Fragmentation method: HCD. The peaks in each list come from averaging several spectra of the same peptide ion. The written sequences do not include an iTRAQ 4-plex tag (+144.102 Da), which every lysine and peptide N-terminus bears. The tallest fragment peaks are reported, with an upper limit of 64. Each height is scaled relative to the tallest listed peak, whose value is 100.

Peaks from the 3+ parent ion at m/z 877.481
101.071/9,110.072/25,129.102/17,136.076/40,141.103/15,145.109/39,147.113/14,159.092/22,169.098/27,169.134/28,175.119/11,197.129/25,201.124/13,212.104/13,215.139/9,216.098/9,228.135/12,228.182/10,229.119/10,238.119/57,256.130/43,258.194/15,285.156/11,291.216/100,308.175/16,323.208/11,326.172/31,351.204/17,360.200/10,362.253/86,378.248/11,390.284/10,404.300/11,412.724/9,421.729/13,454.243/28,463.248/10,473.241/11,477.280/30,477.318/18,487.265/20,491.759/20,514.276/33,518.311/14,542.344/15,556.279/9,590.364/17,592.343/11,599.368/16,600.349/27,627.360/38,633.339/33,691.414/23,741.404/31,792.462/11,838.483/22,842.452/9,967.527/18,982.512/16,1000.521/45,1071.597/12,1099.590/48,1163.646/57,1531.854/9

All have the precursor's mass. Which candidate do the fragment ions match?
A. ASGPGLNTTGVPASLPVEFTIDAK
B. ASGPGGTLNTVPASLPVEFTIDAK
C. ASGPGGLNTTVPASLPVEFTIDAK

(A)

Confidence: near certain
Peaks accounted for: {"PA-CO internal": 141.103, "whole tag": 145.109, "PA internal": 169.098, "VP-CO internal": 169.134, "VP internal": 197.129, "SL internal": 201.124, "GPG internal": 212.104, "TI internal": 215.139, "NT internal": 216.098, "LN internal": 228.135, "VE internal": 229.119, "PAS-H2O internal": 238.119, "PAS internal": 256.130, "GLN internal": 285.156, "y1": 291.216, "PVE internal": 326.172, "b3": 360.200, "y2": 362.253, "PVEF internal": 473.241, "y3": 477.280, "b5": 514.276, "y4": 590.364, "a6": 599.368, "b6": 627.360, "y5": 691.414, "b7": 741.404, "y6": 838.483, "b8": 842.452, "y7": 967.527, "b10-H2O": 982.512, "b10": 1000.521, "a11": 1071.597, "b11": 1099.590, "y9": 1163.646, "y13": 1531.854}